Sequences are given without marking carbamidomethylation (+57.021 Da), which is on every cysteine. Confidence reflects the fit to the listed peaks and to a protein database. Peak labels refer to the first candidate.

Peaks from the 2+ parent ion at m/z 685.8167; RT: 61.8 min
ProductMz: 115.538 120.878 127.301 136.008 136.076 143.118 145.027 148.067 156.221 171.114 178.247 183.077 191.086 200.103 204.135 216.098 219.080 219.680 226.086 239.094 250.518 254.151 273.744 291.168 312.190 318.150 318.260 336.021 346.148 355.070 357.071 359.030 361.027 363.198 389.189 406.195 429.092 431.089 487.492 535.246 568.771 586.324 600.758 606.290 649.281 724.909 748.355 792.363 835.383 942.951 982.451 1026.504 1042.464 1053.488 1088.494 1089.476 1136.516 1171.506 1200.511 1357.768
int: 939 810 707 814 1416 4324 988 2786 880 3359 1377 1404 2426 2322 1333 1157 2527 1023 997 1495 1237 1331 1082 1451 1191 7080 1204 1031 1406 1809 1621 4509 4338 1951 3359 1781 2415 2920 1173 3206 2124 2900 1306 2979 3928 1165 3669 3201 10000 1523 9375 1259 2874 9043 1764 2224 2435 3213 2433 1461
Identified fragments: 835.383 y8 | 982.451 y9 | 1053.488 y10 | 318.150 b3 | 143.118 a2 | 649.281 y6 | 748.355 y7 | 171.114 b2 | 389.189 b4 | 219.080 int. M[+15.9949]A | 191.086 int. M[+15.9949]A-CO | 406.195 y4 | 291.168 y3 | 204.135 y2 | 254.151 b3-CH4SO
Possible peptides:
- AVM[+15.9949]AFSVNEDSGK, probability 99%
Modified residues: oxidation on M3
Error: +0.3 ppm
Share of listed intensity explained: 44%
Protein's organism: Caenorhabditis elegans
Observed mass: 1369.619 Da

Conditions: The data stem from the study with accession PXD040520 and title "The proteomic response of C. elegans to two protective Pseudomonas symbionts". The sample under study is from Caenorhabditis elegans. About 1,500 worms per replicate were lysed with SDS/guanidinium buffer, sonicated with glass beads, reduced, alkylated and digested by SP3. Label-free DDA HCD nanoLC-MS/MS used a 2 h gradient on a 50 cm C18 column with an Orbitrap Fusion Lumos. The sample: material: whole body; genotype: wild type; treatment: Escherichia coli OP50 (control); time: 12 h post L4 (young adult); medium: peptone-free medium plates. Proteolysis: trypsin. The measurements used Orbitrap Fusion Lumos as the mass spectrometer and HCD for fragmentation.